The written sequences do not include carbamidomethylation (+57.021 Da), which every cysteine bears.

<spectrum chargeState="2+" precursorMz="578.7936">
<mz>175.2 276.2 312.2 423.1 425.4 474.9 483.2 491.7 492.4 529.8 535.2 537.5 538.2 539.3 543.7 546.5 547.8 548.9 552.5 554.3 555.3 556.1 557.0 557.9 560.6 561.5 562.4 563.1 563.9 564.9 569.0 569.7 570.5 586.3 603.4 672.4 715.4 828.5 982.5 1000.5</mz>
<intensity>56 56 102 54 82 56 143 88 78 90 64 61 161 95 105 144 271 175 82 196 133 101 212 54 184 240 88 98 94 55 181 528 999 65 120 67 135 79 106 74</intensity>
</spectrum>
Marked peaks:
- 603.4: y5+
- 535.2: y9++
- 312.2: b3+ +SSH
- 425.4: b4+ +L
- 554.3: b5+ +E
- 586.3: y5-NH3+
- 715.4: y6-NH3+
- 828.5: y7-NH3+
- 491.7: y8++ or b9++
- 982.5: y8+ or b9+
- 569.7: p-H2O++
What it could be:
1. SSHLENGTRR - confident
Modified residues: none; Chemical formula: C45H77N19O17; Intensity explained: 27%; Stretches of unproven order: S2-H3, N6-R10

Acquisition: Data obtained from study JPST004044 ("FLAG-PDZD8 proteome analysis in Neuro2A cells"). Biological source: Mus musculus. Conditions of this sample: strain: Neuro2A; material: cells; extract: FLAG immunoprecipitate. The protease here was trypsin. The instrument in this experiment was LTQ Orbitrap. The fragment scans are low resolution (about ±0.5 m/z).